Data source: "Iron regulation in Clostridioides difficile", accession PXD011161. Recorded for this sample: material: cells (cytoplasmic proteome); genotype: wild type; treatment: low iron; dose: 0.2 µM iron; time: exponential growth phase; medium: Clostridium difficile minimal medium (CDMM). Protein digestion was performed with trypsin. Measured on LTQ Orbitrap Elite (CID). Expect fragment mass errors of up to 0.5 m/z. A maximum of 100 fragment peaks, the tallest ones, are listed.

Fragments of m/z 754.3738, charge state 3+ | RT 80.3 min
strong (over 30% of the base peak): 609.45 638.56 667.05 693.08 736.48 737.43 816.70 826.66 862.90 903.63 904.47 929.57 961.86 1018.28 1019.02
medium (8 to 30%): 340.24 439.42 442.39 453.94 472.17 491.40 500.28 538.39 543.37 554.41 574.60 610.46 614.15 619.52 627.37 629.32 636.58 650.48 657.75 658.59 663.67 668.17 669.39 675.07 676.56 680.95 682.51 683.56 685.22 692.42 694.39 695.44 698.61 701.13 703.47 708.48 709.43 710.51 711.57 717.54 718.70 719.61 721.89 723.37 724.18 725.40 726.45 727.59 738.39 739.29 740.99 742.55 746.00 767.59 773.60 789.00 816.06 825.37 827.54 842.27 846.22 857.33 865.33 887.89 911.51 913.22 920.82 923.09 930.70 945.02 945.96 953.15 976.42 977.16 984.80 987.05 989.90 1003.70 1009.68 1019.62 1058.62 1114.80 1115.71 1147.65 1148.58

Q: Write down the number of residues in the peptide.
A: 19 residues.

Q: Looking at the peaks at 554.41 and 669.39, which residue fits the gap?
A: Between the peaks lies a gap of 114.98, matching aspartate (D), for which the residue mass is 115.03.

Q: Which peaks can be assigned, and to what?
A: 538.39 y4 | 609.45 y5 +A | 903.63 y7 +FM(ox) | 1147.65 y9 +DE | 574.60 y9(2+) | 638.56 y10(2+) +Q | 667.05 y11(2+) +G | 961.86 y16(2+) | 1018.28 y17(2+) +I | 340.24 b3 +III | 439.42 b4 +V | 554.41 b5 +D | 669.39 b6 +D | 816.70 b7 +F | 929.57 b8 +L | 1114.80 b10 +GQ | 862.90 b15(2+) | 904.47 y7 M+1 | 930.70 b8 M+1 | 1148.58 y9 M+1

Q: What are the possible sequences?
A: IIIVDDFLGQDEFM(ox)ADIYK
Probability correct: 99%

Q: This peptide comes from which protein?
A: PTS system mannose/fructose/sorbose transporter subunit IIB (sorB_2, A0AAX3H3L5), residues 31 to 49.